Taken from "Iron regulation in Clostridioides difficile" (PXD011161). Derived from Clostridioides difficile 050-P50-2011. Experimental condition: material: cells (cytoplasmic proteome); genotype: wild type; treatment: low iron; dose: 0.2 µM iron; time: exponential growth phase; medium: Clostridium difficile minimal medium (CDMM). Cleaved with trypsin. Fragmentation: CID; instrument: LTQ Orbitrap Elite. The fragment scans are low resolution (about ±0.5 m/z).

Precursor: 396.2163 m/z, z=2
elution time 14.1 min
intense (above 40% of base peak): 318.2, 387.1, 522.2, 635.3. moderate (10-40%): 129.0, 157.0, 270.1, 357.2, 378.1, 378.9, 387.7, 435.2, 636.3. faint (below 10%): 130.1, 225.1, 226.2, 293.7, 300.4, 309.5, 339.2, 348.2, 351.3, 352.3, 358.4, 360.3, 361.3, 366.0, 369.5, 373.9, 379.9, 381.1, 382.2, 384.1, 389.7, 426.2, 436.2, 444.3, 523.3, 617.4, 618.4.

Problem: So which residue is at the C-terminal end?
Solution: Lysine (K).

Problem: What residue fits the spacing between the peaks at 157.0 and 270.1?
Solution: Subtraction gives 113.1, which matches the residue mass of leucine or isoleucine (L/I) (113.1).

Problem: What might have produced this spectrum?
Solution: GVLSSSNK, almost certain, 99%

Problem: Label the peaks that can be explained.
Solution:
a2 or y1-18 129.0
b2 157.0
b3 270.1
y6^2+ 318.2
b4-18 339.2
y3 348.2
b4 357.2
b4 isotope 358.4
prec-18^2+ 387.1
b5-18 426.2
y4 435.2
y4 isotope 436.2
b5 444.3
y5 522.2
y5 isotope 523.3
y6-17 618.4
y6 635.3
y6 isotope 636.3

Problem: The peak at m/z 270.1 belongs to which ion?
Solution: Peak at m/z 270.1, assigned b3: the first 3 residues (GVL), charge 1+.

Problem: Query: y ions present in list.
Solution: y3, y4, y5 and y6.